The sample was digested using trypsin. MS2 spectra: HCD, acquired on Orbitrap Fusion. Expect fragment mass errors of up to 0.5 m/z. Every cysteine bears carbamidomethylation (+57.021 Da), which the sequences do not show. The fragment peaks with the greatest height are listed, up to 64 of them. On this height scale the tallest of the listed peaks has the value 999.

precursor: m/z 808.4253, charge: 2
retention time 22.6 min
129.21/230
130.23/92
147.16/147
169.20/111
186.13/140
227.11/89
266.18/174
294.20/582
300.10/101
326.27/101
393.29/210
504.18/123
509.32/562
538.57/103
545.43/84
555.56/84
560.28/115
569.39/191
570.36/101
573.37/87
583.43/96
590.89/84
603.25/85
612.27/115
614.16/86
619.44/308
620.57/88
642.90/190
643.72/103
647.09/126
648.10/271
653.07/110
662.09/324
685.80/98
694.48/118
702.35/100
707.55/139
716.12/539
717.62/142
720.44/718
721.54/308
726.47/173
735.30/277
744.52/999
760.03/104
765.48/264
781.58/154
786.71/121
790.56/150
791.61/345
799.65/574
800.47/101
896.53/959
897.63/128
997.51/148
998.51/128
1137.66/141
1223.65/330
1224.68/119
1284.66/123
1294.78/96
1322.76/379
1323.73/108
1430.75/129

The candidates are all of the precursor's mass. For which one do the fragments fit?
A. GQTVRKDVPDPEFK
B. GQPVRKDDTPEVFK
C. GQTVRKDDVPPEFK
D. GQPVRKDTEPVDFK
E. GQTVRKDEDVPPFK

B.

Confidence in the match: almost certain
Assigned peaks: [(147.16, "y1"), (294.20, "y2"), (393.29, "y3"), (619.44, "y5"), (720.44, "y6"), (1430.75, "y12"), (716.12, "y12(2+)"), (186.13, "b2"), (781.58, "b7"), (896.53, "b8"), (997.51, "b9"), (1223.65, "b11"), (1322.76, "b12"), (662.09, "b12(2+)"), (129.21, "y1-18"), (702.35, "y6-18"), (169.20, "b2-17"), (266.18, "b3-17"), (799.65, "precursor-18(2+)"), (620.57, "y5+i"), (721.54, "y6+i"), (897.63, "b8+i"), (1224.68, "b11+i"), (1323.73, "b12+i")]